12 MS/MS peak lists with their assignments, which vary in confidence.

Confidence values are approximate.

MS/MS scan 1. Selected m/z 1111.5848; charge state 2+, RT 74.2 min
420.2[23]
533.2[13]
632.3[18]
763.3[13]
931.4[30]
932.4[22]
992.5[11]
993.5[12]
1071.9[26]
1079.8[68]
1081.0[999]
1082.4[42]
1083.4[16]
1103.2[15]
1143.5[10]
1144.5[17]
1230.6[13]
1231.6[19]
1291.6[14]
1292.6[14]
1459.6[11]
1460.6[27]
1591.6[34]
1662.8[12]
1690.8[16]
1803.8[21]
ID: [+304.2071]-DIVMTQSPDSLAVSLGER (90%)
Fragment annotation:
420.2: b_1
931.4: y_9
932.4: y_9 M+1
992.5: b_6
1291.6: b_9

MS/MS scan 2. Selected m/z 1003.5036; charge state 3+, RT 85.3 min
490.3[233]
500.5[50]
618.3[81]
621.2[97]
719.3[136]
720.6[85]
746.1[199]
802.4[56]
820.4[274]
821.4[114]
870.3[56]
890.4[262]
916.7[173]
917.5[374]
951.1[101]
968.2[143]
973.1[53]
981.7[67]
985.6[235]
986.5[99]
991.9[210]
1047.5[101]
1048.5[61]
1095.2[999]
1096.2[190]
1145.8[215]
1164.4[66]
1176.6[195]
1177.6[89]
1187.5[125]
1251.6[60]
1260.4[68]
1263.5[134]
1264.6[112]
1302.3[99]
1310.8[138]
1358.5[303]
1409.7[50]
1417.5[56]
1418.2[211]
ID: [+304.2071]-SNDPDTTEVNLN[+0.9840]NIENITTQTLTR (35%); or [+304.2071]-SNDPDTTEVN[+0.9840]LNNIENITTQTLTR (20%); or [+304.2071]-SNDPDTTEVNLNN[+0.9840]IENITTQTLTR (15%); or [+304.2071]-SNDPDTTEVNLNNIEN[+0.9840]ITTQTLTR (5%)
Fragment annotation (first sequence):
490.3: y_4
618.3: y_5
621.2: b_3
719.3: y_6
802.4: y_7-H2O
820.4: y_7
821.4: y_7 M+1
981.7: b_15^2+
1047.5: y_9
1048.5: y_9 M+1
1095.2: b_17^2+
1145.8: b_18^2+ or y_20^2+
1164.4: b_8
1176.6: y_10
1177.6: y_10 M+1
1187.5: b_19-H2O^2+ or b_19-NH3^2+
1263.5: b_9
1264.6: b_9 M+1
1310.8: b_21^2+
1358.5: b_22-H2O^2+

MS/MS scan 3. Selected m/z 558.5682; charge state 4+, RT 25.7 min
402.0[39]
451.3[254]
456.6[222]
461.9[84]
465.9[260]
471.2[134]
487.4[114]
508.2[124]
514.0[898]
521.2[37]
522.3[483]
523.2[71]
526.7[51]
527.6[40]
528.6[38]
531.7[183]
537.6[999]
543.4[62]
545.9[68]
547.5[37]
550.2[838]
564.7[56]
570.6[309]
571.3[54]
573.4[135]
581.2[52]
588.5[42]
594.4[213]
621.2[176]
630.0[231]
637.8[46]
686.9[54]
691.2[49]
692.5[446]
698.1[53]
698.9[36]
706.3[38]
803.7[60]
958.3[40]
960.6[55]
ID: [+304.2071]-RGSNTTSHLH[+15.9949]QAVAK[+304.2071] (60%); or [+304.2071]-RGSNTTSH[+15.9949]LHQAVAK[+304.2071] (10%)
Fragment annotation (first sequence):
451.3: y_1
471.2: b_10^3+ or y_10^3+
487.4: y_6^2+
514.0: b_11^3+
522.3: y_2
523.2: y_2 M+1
537.6: b_12^3+
570.6: b_13^3+
573.4: b_8^2+
594.4: b_14^3+
630.0: b_9^2+
692.5: y_4

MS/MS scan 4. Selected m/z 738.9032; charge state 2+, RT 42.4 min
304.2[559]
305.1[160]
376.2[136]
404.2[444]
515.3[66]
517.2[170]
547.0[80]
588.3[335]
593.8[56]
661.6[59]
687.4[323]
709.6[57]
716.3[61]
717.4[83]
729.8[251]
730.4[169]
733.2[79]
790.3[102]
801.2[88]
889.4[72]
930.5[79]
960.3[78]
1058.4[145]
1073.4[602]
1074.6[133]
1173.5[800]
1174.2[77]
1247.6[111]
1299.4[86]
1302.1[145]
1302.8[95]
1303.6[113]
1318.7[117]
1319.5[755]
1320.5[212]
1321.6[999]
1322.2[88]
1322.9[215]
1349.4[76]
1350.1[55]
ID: [+304.2071]-VLAVNQEN[+0.9840]ER (98%)
Fragment annotation:
304.2: y_2
376.2: a_1
404.2: b_1
517.2: b_2
588.3: b_3
687.4: b_4
729.8: precursor-H2O^2+
790.3: y_6
889.4: y_7
960.3: y_8
1058.4: b_7
1073.4: y_9
1074.6: y_9 M+1
1173.5: b_8
1302.8: b_9

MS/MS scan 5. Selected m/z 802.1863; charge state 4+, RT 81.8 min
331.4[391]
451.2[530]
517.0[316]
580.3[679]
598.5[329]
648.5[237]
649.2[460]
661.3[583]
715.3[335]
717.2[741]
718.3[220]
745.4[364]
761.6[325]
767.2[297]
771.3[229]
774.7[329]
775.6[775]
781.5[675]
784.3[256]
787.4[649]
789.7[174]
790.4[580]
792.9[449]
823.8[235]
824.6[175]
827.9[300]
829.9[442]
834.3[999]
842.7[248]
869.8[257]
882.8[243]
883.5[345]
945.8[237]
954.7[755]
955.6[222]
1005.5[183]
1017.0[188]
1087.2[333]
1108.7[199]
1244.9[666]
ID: [+304.2071]-AGGAGVPAFYTPTGYGTLVQEGGSPIK[+304.2071] via the M+2 peak (60%)
Fragment annotation:
331.4: y_3^2+
451.2: y_1
661.3: y_3
717.2: b_6
718.3: b_6 M+1
745.4: y_12^2+
945.8: y_16-H2O^2+ or y_16-NH3^2+
954.7: y_16^2+
1005.5: y_17^2+

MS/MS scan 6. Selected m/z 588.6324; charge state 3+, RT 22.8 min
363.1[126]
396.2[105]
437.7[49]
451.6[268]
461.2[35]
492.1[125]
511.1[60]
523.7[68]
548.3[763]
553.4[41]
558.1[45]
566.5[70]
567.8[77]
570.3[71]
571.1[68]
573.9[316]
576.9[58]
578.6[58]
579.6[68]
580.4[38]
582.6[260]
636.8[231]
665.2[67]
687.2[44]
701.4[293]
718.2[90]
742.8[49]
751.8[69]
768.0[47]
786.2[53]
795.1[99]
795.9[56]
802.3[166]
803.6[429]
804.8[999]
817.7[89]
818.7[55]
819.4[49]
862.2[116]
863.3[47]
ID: [+304.2071]-RPGGTQ[+0.9840]GSPEETSR (80%); or [+304.2071]-R[+0.9840]PGGTQGSPEETSR (10%)
Fragment annotation (first sequence):
363.1: y_3
451.6: b_6^2+
461.2: b_1
492.1: y_4
523.7: b_8^2+
582.6: precursor-H2O^3+
636.8: b_10^2+
701.4: b_11^2+
718.2: y_6
751.8: b_12^2+
862.2: y_8
863.3: y_8 M+1

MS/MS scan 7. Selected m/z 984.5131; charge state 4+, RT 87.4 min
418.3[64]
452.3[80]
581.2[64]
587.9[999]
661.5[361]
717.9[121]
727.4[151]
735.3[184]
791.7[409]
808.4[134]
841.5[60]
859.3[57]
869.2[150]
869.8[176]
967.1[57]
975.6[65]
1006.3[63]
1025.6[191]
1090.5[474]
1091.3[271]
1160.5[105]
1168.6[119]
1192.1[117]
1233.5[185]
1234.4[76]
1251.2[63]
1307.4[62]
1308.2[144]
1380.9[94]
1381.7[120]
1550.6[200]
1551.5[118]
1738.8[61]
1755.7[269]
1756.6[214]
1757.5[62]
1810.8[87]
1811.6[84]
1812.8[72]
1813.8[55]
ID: [+304.2071]-DC[+57.0215]GC[+57.0215]K[+100.0160]PC[+57.0215]IC[+57.0215]TVPEVSSVFIFPPK[+304.2071]PK[+304.2071] (40%)
Fragment annotation:
587.9: y_5^2+
661.5: y_6^2+
717.9: y_7^2+
727.4: y_14^3+
791.7: y_8^2+
1025.6: b_5
1090.5: y_14^2+
1168.6: b_17-H2O^2+
1251.2: b_18^2+
1307.4: b_19^2+
1380.9: b_20^2+
1738.8: b_11-NH3
1755.7: b_11
1756.6: b_11 M+1

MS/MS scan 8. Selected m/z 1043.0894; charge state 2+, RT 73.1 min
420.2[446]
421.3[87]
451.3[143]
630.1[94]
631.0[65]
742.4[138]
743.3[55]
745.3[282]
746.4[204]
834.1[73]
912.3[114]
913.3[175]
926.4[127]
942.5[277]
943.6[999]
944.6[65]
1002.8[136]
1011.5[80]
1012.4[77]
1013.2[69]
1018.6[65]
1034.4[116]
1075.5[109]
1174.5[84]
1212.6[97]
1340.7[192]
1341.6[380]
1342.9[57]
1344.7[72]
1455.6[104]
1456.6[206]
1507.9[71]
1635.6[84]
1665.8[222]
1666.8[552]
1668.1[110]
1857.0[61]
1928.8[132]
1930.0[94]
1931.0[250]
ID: [+304.2071]-DPLN[+0.9840]ETVVGLYQK[+304.2071] (80%); or [+304.2071]-DPLNETVVGLYQ[+0.9840]K[+304.2071] (15%)
Fragment annotation (first sequence):
420.2: b_1
421.3: b_1 M+1
451.3: y_1
630.1: b_3
742.4: y_3
743.3: y_3 M+1
745.3: b_4
912.3: y_5
1011.5: y_6
1212.6: b_9-H2O
1340.7: y_9
1455.6: y_10
1665.8: y_12

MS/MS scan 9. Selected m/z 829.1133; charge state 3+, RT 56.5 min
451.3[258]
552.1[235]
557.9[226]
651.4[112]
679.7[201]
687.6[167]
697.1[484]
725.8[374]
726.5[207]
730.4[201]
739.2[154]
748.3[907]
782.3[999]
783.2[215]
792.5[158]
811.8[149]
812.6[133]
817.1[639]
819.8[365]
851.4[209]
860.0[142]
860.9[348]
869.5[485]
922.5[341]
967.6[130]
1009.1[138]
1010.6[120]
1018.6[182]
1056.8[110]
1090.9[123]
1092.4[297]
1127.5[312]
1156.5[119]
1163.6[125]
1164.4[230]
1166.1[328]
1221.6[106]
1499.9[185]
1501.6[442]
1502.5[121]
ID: [+304.2071]-VYAC[+57.0215]EVTHQ[+0.9840]GLSSPVTK[+304.2071] (98%)
Fragment annotation:
451.3: y_1
552.1: y_2
651.4: y_3
679.7: y_10^2+
697.1: b_9^2+
725.8: b_10^2+
730.4: y_11^2+ or y_4-H2O
748.3: y_4
782.3: b_11^2+
869.5: b_13^2+
922.5: y_6
967.6: b_15^2+
1009.1: b_16-H2O^2+
1092.4: y_8
1127.5: b_7
1221.6: y_9

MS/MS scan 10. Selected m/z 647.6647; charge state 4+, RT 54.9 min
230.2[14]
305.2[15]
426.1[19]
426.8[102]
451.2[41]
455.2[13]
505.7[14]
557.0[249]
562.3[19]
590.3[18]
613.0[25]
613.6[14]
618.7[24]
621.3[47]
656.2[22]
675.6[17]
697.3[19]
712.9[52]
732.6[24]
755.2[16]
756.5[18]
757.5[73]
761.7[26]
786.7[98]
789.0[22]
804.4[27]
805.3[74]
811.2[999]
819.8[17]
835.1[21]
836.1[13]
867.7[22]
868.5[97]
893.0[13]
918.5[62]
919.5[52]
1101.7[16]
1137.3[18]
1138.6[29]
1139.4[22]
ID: [+304.2071]-K[+304.2071]DGTLLK[+304.2071]PAEGIK[+304.2071] via the M+1 peak (99%)
Fragment annotation:
426.8: b_2^2+
557.0: b_7^3+
618.7: b_6^2+
621.3: y_3
656.2: b_10^3+
712.9: b_12^3+
732.6: y_8^2+
789.0: y_9^2+
804.4: y_5-NH3
835.1: b_7^2+
868.5: y_11^2+
918.5: y_6

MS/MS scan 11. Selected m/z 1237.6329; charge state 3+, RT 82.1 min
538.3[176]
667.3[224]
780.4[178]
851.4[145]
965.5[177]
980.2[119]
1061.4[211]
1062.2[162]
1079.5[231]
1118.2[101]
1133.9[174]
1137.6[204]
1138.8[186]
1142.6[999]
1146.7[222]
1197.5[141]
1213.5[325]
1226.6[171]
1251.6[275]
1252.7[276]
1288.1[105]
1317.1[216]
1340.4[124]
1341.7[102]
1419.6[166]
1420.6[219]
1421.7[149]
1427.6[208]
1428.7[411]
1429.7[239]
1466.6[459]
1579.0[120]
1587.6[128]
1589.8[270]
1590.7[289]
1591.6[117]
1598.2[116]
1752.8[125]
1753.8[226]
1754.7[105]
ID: [+304.2071]-VITNQYNNPAGLYSSENISN[+0.9840]FNNALESK[+304.2071] (75%); or [+304.2071]-VITNQYNNPAGLYSSEN[+0.9840]ISNFNNALESK[+304.2071] (15%)
Fragment annotation (first sequence):
538.3: y_2
667.3: y_3
780.4: y_4
851.4: y_5
965.5: y_6
980.2: y_15^2+
1061.4: y_16^2+
1079.5: y_7
1118.2: y_17^2+
1137.6: b_7 or y_18-H2O^2+
1146.7: y_18^2+
1226.6: y_8
1251.6: b_8
1288.1: y_21^2+
1317.1: b_21^2+
1341.7: y_9
1419.6: b_10
1428.7: y_10
1429.7: y_10 M+1
1466.6: b_24^2+
1587.6: b_26^2+
1589.8: b_12
1590.7: b_12 M+1
1598.2: y_26^2+
1752.8: b_13

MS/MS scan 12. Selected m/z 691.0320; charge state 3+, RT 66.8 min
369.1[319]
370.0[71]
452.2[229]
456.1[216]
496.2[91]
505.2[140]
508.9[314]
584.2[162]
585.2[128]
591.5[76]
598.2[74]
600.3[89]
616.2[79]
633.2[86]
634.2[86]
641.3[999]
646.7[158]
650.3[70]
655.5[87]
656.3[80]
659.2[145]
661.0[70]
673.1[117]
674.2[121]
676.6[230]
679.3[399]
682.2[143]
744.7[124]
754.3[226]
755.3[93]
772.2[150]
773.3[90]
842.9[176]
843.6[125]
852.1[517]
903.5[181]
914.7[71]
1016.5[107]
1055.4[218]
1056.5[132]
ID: [+304.2071]-VEPAAMLN[+0.9840]GEGLQSPPR (40%)
Fragment annotation:
369.1: y_3
370.0: y_3 M+1
456.1: y_4
505.2: a_2
508.9: b_7^2+
584.2: y_5
641.3: y_12-H2O^2+
659.2: b_10^2+
679.3: y_6-H2O or b_11-H2O^2+
754.3: y_7
755.3: y_7 M+1
772.2: b_5
773.3: b_5 M+1
842.9: b_14-H2O^2+
852.1: b_14^2+
903.5: b_6
1016.5: b_7
1055.4: y_10
1056.5: y_10 M+1

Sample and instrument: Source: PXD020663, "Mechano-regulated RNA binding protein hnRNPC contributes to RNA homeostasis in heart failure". Taxonomy: Homo sapiens. The digesting enzyme was trypsin. Instrument: Orbitrap Fusion Lumos, CID. The fragment scans are low resolution (about ±0.5 m/z).